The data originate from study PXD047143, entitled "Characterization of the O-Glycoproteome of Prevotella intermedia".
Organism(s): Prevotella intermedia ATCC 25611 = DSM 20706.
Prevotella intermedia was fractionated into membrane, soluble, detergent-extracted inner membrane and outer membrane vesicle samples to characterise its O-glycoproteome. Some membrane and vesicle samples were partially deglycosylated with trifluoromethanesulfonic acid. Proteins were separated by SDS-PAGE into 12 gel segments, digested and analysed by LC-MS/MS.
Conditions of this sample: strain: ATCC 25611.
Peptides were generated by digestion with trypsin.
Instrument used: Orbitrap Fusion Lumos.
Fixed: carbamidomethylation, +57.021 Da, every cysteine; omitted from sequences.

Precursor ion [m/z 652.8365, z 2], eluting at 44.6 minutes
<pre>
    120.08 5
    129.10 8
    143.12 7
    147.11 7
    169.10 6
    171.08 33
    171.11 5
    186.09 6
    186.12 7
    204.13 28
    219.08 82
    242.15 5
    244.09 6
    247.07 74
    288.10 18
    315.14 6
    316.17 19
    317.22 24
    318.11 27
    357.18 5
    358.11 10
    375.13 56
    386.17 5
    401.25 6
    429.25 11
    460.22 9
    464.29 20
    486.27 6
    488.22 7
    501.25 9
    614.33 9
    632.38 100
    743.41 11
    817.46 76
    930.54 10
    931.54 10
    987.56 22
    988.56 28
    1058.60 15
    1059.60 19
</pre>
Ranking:
1. DMAGIGQPAFLGK 0.99
Modified residues: none | Formula: C58H93N15O17S | Calculated monoisotopic mass: 1303.6595 Da | Precursor error: -0.8 ppm | Share of listed intensity explained: 83% | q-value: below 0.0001 | Stretches of unproven order: D1-M2, G6-Q7, P8-A9
Peaks accounted for:
| m/z | ion |
|---|---|
| 632.38 | y6 |
| 219.08 | a2 |
| 817.46 | y8 |
| 247.07 | b2 |
| 375.13 | b4 |
| 204.13 | y2 |
| 318.11 | b3 |
| 317.22 | y3 |
| 987.56 | y10 |
| 464.29 | y4 |
| 1059.60 | y11+i |
| 316.17 | int. PAF |
| 1058.60 | y11 |
| 429.25 | int. PAFL |
| 743.41 | y7-NH3 |
| 931.54 | y9+i |
| 930.54 | y9 |
| 460.22 | a5 |
| 129.10 | y1-H2O |
| 488.22 | b5 |
| 143.12 | int. GI-CO |
| 147.11 | y1 |
| 186.12 | y2-H2O |
| 169.10 | int. PA |
| 486.27 | int. PAFLG |
| 186.09 | int. GQ |
| 171.11 | int. GI |
| 120.08 | immonium F |
| 242.15 | int. AGI |